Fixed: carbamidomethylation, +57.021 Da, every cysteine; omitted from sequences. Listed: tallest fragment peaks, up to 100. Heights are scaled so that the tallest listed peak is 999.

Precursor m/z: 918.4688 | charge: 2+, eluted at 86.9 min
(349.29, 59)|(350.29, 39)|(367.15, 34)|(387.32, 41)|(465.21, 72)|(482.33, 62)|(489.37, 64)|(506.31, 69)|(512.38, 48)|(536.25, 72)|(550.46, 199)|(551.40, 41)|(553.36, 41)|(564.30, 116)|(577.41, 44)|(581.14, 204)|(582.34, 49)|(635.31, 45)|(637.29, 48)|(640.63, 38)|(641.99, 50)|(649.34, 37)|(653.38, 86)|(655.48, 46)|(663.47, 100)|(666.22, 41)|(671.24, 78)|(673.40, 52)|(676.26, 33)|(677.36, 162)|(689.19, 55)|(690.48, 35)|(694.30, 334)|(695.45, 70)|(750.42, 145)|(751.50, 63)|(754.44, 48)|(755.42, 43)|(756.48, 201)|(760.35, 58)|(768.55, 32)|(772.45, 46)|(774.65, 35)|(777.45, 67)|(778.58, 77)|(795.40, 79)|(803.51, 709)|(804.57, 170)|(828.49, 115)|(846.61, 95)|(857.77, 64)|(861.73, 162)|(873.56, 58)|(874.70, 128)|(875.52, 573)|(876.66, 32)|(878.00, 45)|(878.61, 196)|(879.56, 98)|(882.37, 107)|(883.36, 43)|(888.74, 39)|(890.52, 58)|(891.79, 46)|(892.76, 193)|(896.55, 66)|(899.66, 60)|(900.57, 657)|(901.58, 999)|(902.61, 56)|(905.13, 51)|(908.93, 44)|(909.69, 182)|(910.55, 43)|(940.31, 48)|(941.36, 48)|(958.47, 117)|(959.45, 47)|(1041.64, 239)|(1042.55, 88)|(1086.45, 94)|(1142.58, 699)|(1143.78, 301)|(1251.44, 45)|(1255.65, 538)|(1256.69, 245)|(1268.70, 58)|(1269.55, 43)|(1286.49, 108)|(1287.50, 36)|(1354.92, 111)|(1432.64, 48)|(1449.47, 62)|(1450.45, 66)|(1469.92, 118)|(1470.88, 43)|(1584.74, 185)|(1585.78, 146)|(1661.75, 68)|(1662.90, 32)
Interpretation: NHDDVITYQSLYIVR (confidence 99%)
Modifications: none
Molecular formula: C82H126N22O26
Calculated mass: 1834.9214 Da
Precursor mass error: +0.9 ppm
Share of listed intensity explained: 49%
Bond coverage: 13 of 14
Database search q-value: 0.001
Taxon: Saccharomyces cerevisiae
Residues the ladder does not order: I13-V14
Matched peaks: 367.15: b3 | 387.32: y3 | 465.21: b4-NH3 | 482.33: b4 | 550.46: y4 | 551.40: y4 isotope | 553.36: a5 | 564.30: b5-NH3 | 581.14: b5 | 663.47: y5 | 666.22: a6 | 676.26: b6-H2O | 677.36: b6-NH3 | 694.30: b6 | 695.45: b6 isotope | 750.42: y6 | 751.50: y6 isotope | 777.45: b7-H2O | 795.40: b7 | 861.73: y14^2 | 878.61: y7 | 879.56: y7 isotope | 909.69: prec-H2O^2 | 940.31: b8-H2O | 958.47: b8 | 959.45: b8 isotope | 1041.64: y8 | 1042.55: y8 isotope | 1086.45: b9 | 1142.58: y9 | 1143.78: y9 isotope | 1255.65: y10 | 1256.69: y10 isotope | 1268.70: b11-H2O | 1286.49: b11 | 1287.50: b11 isotope | 1354.92: y11 | 1432.64: b12-NH3 | 1469.92: y12 | 1470.88: y12 isotope | 1584.74: y13 | 1585.78: y13 isotope | 1661.75: b14 | 1662.90: b14 isotope

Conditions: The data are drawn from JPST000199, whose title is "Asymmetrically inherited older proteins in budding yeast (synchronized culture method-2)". This sample is of Saccharomyces cerevisiae origin. Conditions of this sample: run type: fraction series; material: mother cells; time: one synchronized cell cycle from virgin G1 cells; fraction: 8. Peptides were produced with trypsin as the protease. Spectra were acquired on LTQ Orbitrap. Low-resolution MS/MS; allow 0.5 m/z on fragment masses.